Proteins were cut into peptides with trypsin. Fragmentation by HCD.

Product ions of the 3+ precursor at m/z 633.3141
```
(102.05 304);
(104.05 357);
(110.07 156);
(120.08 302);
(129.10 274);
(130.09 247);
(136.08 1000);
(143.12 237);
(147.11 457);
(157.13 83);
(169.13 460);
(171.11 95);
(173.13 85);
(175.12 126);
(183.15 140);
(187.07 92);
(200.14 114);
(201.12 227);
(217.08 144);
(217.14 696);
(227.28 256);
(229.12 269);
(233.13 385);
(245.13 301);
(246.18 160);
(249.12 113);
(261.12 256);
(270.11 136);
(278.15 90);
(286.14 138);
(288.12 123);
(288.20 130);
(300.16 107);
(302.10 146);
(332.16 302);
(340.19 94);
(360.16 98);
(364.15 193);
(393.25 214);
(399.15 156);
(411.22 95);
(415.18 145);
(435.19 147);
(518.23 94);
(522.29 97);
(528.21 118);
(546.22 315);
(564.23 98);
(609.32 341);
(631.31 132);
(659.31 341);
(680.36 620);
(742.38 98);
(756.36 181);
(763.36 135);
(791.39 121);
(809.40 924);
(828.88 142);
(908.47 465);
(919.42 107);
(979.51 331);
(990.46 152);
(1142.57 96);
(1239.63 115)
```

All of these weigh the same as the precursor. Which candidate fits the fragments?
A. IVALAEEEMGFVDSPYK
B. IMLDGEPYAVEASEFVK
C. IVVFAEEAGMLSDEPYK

The peptide is IMLDGEPYAVEASEFVK (B).

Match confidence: 99%
Peak identities: 147.11 -> y1 | 246.18 -> y2 | 393.25 -> y3 | 522.29 -> y4 | 609.32 -> y5 | 680.36 -> y6 | 809.40 -> y7 | 908.47 -> y8 | 979.51 -> y9 | 1142.57 -> y10 | 1239.63 -> y11 | 245.13 -> b2 | 659.31 -> b6 | 756.36 -> b7 | 919.42 -> b8 | 990.46 -> b9 | 129.10 -> y1-H2O | 130.09 -> y1-NH3 | 791.39 -> y7-H2O | 217.14 -> a2 | 631.31 -> a6 | 143.12 -> int(AV-CO) | 171.11 -> int(AV) | 187.07 -> int(GE) | 201.12 -> int(LD-CO) | 217.08 -> int(SE) | 229.12 -> int(LD) | 233.13 -> int(PY-CO) | 261.12 -> int(PY) | 270.11 -> int(EAS-H2O) | 286.14 -> int(LDG) | 288.12 -> int(EAS) | 300.16 -> int(AVE) | 302.10 -> int(DGE) | 332.16 -> int(PYA) | 360.16 -> int(MLD) | 364.15 -> int(SEF) | 399.15 -> int(DGEP) | 415.18 -> int(LDGE) | 435.19 -> int(ASEF) | 102.05 -> imm(E) | 104.05 -> imm(M) | 120.08 -> imm(F) | 136.08 -> imm(Y)